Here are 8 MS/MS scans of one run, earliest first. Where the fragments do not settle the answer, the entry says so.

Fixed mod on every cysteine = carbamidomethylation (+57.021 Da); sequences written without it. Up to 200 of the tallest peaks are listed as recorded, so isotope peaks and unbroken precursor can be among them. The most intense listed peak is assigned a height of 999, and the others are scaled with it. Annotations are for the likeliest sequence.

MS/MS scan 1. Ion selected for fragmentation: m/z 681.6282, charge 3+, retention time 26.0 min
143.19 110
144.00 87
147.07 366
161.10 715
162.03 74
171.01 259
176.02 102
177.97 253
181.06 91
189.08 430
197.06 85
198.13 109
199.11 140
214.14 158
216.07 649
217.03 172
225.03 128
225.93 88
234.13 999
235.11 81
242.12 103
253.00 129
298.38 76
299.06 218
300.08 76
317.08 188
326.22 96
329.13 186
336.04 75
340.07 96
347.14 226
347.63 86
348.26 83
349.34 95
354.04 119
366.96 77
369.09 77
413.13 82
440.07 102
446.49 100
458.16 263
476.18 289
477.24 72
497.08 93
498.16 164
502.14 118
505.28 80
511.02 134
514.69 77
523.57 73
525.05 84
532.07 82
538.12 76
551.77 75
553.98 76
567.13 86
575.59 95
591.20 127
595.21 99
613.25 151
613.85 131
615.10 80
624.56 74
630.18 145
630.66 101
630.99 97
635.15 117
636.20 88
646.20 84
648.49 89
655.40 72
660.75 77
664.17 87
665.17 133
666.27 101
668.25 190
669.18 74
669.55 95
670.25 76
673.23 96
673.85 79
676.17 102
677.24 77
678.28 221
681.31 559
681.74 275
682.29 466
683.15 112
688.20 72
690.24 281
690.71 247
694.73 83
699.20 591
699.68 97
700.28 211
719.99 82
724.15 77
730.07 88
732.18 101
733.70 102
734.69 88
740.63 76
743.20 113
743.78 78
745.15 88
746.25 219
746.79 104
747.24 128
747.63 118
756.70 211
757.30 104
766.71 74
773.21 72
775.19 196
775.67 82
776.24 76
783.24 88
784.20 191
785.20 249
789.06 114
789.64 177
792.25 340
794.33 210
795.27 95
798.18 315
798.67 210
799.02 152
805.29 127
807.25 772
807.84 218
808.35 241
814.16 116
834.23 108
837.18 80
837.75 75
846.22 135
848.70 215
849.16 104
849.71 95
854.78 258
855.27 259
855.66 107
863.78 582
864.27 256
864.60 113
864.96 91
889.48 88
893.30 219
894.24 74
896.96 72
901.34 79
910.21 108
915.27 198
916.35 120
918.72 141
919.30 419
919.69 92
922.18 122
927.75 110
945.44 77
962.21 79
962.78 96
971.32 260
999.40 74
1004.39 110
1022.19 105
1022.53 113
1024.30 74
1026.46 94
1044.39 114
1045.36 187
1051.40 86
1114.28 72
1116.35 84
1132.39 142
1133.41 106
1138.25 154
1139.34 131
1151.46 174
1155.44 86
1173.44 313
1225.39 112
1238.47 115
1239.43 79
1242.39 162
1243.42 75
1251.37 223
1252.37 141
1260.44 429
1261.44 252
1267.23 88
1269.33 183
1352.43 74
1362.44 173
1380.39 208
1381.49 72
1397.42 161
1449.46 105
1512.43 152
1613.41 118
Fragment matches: y1 = 147.07, y2 = 234.13, y3 = 347.14, y4 = 476.18, y5 = 591.20, y6 = 678.28, y7 = 792.25, y8 = 893.30, y10 = 1151.46, y11 = 1238.47, y12 2+ = 688.20, y13 2+ = 756.70, y14 2+ = 807.25, y15 2+ = 863.78, y17 2+ = 971.32, b2 = 189.08, b3 = 317.08, b6 = 668.25, b7 = 805.29, b2-H2O = 171.01, b3-H2O = 299.06, b4-NH3 = 413.13, a2 = 161.10, y2-H2O or b4 2+ = 216.07, y4 isotope = 477.24, b6 isotope = 669.18, y8 isotope = 894.24, y11 isotope = 1239.43
Ranking:
  TSQLTDHSEETNSDELSK and a sodium ion in place of a proton (+21.982 Da), position not fixed by the fragments (high, 90%)

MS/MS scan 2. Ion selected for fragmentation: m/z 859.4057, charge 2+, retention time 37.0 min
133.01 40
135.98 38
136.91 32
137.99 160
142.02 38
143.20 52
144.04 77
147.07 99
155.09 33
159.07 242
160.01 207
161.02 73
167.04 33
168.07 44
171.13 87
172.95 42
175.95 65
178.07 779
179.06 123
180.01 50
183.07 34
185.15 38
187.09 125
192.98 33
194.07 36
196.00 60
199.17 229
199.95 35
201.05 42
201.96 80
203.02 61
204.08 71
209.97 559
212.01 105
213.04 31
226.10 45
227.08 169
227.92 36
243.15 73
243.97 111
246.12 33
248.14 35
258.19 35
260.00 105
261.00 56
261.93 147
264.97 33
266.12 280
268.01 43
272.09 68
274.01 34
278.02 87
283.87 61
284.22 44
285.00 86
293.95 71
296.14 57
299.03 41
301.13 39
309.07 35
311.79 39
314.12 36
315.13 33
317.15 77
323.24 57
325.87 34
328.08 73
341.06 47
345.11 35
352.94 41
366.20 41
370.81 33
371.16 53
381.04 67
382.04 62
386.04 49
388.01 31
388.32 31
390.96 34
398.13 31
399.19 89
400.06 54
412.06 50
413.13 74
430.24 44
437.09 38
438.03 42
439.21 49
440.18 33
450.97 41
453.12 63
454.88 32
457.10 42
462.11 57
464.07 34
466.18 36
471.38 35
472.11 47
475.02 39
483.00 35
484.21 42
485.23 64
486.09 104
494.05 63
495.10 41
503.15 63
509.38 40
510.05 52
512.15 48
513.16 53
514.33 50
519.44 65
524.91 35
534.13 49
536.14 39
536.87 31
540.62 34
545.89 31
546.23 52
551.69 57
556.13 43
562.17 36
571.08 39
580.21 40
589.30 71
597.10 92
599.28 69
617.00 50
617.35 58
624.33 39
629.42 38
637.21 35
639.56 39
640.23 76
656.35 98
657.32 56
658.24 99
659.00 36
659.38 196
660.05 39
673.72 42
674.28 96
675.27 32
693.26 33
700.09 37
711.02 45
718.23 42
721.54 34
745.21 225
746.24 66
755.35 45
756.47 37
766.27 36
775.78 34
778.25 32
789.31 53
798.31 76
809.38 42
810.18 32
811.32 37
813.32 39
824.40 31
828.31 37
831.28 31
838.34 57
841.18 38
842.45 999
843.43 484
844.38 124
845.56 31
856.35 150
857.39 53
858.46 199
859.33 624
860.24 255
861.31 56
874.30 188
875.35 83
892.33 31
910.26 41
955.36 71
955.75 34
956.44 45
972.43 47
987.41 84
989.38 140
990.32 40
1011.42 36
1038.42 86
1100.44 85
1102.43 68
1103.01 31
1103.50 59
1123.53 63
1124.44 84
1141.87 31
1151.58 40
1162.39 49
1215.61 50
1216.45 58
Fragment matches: y1 = 147.07, y2 = 260.00, y6 = 640.23, y7 = 755.35, y8 = 856.35, y10 = 1102.43, b2 = 187.09, b3 = 301.13, b5-NH3 = 486.09, b7-H2O = 745.21, a2 = 159.07, y8 isotope = 857.39
Ranking:
  SVNSDLM[Oxidation]VTDHN[Deamidated]GAIK (low, 55%)

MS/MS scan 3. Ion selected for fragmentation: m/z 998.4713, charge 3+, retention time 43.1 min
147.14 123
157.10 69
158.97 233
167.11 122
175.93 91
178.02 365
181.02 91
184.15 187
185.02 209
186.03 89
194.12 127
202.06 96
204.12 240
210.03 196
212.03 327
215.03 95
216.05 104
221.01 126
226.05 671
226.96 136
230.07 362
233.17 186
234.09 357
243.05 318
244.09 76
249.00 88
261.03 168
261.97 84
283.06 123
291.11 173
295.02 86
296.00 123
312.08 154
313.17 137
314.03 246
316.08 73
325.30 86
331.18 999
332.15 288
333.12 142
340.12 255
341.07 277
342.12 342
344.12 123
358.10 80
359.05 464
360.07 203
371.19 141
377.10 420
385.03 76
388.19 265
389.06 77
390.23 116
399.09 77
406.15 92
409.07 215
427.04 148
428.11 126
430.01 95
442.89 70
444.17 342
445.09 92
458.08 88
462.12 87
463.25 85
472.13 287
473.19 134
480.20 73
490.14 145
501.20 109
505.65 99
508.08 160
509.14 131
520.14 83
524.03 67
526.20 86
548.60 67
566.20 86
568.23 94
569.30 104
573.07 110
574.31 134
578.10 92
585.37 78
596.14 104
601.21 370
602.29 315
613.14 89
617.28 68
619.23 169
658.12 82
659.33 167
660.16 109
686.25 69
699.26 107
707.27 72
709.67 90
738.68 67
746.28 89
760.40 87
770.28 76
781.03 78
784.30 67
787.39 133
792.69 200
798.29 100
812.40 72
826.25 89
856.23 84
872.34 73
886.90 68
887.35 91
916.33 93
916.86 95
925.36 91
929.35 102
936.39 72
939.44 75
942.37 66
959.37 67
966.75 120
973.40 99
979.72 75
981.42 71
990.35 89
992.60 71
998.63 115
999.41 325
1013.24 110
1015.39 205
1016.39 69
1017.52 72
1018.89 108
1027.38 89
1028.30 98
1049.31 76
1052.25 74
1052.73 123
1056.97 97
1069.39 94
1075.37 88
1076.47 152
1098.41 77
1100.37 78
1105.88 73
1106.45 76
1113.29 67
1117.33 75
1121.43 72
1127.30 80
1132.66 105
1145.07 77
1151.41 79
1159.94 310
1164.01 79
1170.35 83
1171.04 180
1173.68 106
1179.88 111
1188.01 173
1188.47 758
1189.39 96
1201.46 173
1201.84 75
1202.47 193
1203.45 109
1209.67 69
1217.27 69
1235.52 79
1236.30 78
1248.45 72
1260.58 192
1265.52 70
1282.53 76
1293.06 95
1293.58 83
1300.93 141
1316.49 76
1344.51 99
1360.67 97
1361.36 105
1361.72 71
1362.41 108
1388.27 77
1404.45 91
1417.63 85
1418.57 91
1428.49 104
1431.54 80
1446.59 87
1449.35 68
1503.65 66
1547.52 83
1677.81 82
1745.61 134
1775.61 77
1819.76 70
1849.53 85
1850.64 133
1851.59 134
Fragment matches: no assignments
Ranking: none found

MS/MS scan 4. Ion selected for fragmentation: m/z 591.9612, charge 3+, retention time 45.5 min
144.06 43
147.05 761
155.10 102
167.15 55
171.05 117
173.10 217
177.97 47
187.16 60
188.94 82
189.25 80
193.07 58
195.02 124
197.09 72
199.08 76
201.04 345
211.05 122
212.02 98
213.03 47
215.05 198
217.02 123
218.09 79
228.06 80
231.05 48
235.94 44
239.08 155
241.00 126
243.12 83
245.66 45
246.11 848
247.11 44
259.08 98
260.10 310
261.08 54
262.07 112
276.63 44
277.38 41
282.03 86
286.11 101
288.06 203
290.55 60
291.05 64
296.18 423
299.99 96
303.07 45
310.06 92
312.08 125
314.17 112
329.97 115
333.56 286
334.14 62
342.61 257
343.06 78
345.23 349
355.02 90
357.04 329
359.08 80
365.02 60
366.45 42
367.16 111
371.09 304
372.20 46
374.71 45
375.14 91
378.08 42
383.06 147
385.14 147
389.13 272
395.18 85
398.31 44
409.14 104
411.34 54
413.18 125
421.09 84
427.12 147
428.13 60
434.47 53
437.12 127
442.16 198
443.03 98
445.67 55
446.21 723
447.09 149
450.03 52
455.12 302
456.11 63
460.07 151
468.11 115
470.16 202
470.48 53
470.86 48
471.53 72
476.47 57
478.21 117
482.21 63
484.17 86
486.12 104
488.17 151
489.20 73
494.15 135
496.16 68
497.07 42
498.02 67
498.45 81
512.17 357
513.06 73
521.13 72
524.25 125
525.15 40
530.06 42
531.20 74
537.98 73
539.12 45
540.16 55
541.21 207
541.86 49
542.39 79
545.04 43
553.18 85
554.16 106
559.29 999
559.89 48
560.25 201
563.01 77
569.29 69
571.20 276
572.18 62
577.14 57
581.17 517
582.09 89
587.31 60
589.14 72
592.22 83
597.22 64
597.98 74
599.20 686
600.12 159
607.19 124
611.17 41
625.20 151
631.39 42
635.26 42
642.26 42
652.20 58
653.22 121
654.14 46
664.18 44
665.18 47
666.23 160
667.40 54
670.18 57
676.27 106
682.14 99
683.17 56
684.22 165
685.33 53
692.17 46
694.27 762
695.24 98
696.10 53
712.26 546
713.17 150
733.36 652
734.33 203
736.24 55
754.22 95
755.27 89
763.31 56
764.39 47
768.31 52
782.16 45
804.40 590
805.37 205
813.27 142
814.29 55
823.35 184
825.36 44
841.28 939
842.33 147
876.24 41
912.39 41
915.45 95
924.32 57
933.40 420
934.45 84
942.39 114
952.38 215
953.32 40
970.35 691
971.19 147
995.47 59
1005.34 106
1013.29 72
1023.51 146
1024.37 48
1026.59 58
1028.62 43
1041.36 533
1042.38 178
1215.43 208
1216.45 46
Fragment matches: no assignments
Ranking: no peptide assigned

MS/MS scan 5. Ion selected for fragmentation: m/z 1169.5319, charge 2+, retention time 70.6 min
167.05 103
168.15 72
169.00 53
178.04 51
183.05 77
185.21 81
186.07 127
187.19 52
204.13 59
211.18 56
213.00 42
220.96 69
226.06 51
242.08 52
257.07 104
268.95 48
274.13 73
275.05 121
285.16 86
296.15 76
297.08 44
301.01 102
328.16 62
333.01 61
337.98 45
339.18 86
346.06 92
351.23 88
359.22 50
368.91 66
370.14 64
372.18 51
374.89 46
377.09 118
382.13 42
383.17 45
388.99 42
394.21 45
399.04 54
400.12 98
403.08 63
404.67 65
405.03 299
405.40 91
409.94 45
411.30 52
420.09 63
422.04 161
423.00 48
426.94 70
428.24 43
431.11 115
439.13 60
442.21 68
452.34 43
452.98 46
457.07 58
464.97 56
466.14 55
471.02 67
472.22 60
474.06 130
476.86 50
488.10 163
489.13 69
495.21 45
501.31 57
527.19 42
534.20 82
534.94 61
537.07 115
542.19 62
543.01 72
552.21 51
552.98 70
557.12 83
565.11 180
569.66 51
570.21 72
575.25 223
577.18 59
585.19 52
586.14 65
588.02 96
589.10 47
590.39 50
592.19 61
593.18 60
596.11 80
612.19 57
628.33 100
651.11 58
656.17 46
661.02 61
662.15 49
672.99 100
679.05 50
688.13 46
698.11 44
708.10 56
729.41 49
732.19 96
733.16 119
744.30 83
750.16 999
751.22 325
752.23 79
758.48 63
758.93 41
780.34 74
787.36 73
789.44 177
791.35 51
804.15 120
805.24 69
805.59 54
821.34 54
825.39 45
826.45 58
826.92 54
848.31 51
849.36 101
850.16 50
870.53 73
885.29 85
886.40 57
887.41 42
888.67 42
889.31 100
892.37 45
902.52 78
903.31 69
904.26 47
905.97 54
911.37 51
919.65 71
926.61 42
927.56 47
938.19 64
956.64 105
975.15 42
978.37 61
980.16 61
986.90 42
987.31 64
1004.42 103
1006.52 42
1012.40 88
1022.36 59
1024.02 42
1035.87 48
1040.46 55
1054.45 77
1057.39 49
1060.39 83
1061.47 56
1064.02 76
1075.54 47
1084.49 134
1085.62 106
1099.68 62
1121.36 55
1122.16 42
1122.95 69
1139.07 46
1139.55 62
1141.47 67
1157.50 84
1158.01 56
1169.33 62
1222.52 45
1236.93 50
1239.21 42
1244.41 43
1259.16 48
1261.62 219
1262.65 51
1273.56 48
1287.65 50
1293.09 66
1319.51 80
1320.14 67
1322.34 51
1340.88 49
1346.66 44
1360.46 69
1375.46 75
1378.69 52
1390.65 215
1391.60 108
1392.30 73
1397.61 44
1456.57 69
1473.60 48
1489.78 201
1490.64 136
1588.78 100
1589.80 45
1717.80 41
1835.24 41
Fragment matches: y2 = 204.13, y3 = 351.23, y4 = 488.10, y5 = 575.25, y7 = 789.44, y8 = 902.52, y11 2+ = 588.02, y12 = 1261.62, y13 = 1390.65, y14 = 1489.78, y15 = 1588.78, b2 = 275.05, b3 = 422.04, b6 = 750.16, b7 = 849.36, y2-H2O = 186.07, y11-NH3 = 1157.50, b2-H2O = 257.07, b3-NH3 = 405.03, b4-NH3 = 565.11, b6-H2O = 732.19, b6-NH3 = 733.16, b9-NH3 = 1060.39, a3 = 394.21, b3 isotope = 423.00, y4 isotope = 489.13, b6 isotope = 751.22, b9-NH3 isotope = 1061.47, y12 isotope = 1262.65, y13 isotope = 1391.60, y14 isotope = 1490.64, y15 isotope = 1589.80
Ranking:
  CNFCN[Ammonia-loss]AVVESNGTLTLSHFGK (moderate, 70%)

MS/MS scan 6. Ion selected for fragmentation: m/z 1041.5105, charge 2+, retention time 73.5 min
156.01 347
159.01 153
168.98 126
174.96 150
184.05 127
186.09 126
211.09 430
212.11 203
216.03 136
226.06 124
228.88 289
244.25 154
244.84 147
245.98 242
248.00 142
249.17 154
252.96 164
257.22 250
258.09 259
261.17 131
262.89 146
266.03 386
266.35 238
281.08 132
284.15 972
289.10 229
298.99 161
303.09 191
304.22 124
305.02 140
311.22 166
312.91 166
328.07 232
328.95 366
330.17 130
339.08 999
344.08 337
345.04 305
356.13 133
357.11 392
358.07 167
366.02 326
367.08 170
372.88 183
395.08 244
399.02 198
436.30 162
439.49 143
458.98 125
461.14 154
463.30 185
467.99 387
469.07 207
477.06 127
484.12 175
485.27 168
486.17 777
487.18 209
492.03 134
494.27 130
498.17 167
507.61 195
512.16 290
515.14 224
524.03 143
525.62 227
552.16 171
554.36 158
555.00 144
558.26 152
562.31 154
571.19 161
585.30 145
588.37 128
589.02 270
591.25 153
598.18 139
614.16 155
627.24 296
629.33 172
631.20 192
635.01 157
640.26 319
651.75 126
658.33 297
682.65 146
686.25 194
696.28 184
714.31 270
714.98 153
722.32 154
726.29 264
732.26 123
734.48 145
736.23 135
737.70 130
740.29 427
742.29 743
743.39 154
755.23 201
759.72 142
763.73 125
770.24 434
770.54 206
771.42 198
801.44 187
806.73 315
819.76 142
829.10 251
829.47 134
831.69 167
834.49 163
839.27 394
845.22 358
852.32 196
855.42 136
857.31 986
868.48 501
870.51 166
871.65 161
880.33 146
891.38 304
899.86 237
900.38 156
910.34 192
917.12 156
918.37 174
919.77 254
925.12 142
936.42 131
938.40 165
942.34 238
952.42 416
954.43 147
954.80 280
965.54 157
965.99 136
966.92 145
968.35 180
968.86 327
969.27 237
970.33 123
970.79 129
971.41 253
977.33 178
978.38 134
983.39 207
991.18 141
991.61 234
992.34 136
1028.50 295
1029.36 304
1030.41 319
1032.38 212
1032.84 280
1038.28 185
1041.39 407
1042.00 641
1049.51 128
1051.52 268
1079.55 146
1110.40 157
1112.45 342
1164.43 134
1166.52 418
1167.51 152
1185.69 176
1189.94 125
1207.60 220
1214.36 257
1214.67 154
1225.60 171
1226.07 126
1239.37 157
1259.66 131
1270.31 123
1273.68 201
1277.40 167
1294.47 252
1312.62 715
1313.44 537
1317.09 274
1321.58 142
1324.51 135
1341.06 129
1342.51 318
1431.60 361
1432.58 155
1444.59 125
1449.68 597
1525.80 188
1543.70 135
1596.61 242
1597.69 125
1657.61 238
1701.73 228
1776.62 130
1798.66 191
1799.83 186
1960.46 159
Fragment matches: y2 = 284.15, y3 = 399.02, y4 = 512.16, y5 = 627.24, y6 = 740.29, y7 = 868.48, y8 = 983.39, y9 = 1112.45, y10 = 1225.60, y11 = 1312.62, y12 = 1449.68, b3 = 357.11, b4 = 486.17, b6 = 770.24, b7 = 857.31, b11 = 1342.51, y2-H2O = 266.03, y6-H2O = 722.32, y10-H2O = 1207.60, b2-H2O = 211.09, b3-H2O = 339.08, b7-H2O = 839.27, b8-H2O = 952.42, b11-H2O = 1324.51, a6 = 742.29, p-H2O 2+ = 1032.38, b4 isotope = 487.18, y11 isotope = 1313.44
Ranking:
  [Formyl]-LSQEFHSLEDKLDLDHK (high, 90%)
PTMs: formylation on the N-terminus; Error: -0.0 ppm; Bonds covered: 13 of 16

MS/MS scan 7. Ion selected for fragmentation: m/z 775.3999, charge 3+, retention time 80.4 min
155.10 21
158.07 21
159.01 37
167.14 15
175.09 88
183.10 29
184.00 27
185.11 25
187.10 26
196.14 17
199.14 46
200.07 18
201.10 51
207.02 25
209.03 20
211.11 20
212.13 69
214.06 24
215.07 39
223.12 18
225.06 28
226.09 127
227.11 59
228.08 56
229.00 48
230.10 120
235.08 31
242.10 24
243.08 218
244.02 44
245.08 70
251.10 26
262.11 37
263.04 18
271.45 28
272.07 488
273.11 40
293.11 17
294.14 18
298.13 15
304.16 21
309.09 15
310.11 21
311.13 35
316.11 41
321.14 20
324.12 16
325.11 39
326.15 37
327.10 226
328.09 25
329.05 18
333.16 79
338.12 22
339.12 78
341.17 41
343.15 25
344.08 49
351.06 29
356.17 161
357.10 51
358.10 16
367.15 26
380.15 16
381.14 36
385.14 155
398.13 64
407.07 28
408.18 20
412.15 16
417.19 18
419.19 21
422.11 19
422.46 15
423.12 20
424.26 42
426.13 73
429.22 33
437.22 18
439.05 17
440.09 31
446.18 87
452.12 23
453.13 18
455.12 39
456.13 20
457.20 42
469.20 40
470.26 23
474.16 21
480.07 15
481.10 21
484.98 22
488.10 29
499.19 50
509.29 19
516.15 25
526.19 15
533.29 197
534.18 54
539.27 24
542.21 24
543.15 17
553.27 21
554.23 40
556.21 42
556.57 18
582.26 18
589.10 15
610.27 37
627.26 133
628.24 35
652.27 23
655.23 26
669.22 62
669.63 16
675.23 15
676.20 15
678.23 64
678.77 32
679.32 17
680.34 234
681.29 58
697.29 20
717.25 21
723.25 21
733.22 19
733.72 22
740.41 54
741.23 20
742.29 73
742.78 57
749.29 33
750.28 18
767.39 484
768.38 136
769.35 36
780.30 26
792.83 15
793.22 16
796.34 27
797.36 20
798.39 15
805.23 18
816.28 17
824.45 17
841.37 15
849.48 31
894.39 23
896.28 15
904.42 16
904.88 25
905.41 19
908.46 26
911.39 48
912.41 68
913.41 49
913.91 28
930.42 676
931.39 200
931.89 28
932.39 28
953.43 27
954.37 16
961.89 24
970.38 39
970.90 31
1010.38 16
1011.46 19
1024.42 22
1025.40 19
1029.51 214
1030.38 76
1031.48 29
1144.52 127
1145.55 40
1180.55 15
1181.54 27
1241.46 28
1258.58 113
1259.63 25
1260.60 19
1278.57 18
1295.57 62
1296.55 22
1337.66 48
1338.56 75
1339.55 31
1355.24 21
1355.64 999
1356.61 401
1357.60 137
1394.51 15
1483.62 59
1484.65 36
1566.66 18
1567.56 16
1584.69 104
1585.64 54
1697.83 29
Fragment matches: y1 = 175.09, y2 = 262.11, y3 = 333.16, y4 = 446.18, y5 = 533.29, y6 = 680.34, y7 = 767.39, y8 = 930.42, y9 = 1029.51, y10 = 1144.52, y11 = 1258.58, y12 = 1355.64, y14 = 1584.69, y15 = 1697.83, y15 2+ = 849.48, b1 = 159.01, b2 = 272.07, b3 = 385.14, b4 = 499.19, b5 = 627.26, b6 = 740.41, b11 = 1295.57, y2-NH3 = 245.08, y3-NH3 = 316.11, y4-NH3 = 429.22, y8-H2O = 912.41, b3-H2O = 367.15, b5-NH3 = 610.27, y5 isotope = 534.18, b5 isotope = 628.24, y6 isotope = 681.29, b6 isotope = 741.23, y7 isotope = 768.38, y8 isotope = 931.39, y9 isotope = 1030.38, y10 isotope = 1145.55, y11 isotope = 1259.63, b11 isotope = 1296.55, y12 isotope = 1356.61, y14 isotope = 1585.64
Ranking:
  [Carbamyl]-DILNQITKPNDVYSFSLASR (high, 90%)
PTMs: carbamylation on the N-terminus; Error: -1.3 ppm; Bonds covered: 18 of 19

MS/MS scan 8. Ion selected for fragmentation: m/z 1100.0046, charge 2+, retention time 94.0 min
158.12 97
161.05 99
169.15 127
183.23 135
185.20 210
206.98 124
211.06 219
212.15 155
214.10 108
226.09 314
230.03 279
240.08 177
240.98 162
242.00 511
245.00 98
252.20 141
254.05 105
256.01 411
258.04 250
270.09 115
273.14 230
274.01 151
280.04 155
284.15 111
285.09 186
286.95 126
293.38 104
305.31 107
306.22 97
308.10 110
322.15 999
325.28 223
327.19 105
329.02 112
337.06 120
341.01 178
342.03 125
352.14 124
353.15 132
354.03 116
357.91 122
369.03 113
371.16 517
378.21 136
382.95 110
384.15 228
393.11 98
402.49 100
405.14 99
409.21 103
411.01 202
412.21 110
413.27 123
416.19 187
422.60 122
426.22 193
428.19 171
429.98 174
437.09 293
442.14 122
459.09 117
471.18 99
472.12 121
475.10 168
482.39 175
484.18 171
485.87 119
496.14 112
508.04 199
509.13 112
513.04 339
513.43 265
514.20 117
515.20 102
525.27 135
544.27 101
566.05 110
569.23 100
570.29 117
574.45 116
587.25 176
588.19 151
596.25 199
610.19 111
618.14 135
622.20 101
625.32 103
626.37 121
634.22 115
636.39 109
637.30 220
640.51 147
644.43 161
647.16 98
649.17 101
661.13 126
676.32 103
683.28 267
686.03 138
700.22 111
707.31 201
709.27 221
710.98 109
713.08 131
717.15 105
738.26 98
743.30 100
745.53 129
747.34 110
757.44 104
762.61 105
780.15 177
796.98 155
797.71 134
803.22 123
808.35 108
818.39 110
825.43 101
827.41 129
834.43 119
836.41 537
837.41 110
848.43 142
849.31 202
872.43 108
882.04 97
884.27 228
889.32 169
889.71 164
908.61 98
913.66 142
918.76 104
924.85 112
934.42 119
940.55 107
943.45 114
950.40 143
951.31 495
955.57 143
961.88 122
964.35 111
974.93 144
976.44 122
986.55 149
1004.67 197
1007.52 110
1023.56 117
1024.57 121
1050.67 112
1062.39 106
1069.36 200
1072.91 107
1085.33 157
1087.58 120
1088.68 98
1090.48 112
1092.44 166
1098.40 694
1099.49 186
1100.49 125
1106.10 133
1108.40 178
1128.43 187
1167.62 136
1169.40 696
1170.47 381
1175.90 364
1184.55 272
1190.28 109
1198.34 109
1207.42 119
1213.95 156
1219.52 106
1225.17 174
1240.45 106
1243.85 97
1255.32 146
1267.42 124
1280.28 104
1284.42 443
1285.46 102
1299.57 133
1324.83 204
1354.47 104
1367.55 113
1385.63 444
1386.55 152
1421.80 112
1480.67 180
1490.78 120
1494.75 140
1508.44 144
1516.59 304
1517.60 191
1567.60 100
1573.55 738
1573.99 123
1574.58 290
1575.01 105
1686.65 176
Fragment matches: y2 = 322.15, y3 = 437.09, y6 = 707.31, y7 = 836.41, y8 = 951.31, y10 = 1169.40, y11 = 1284.42, y12 = 1385.63, y13 = 1516.59, y14 = 1573.55, y15 = 1686.65, b2 = 256.01, b3 = 384.15, b4 = 513.04, b6 = 683.28, b4-NH3 = 496.14, y7 isotope = 837.41, y10 isotope = 1170.47, y11 isotope = 1285.46, y12 isotope = 1386.55, y13 isotope = 1517.60
Ranking:
  [Carbamyl]-VLQELGMTDAFDEAQADFR (high, 85%)
PTMs: carbamylation on the N-terminus; Error: -0.2 ppm; Bonds covered: 13 of 18

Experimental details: Protease for the digest: trypsin. Method used for fragmentation: HCD. Low-resolution MS/MS; allow 0.5 m/z on fragment masses.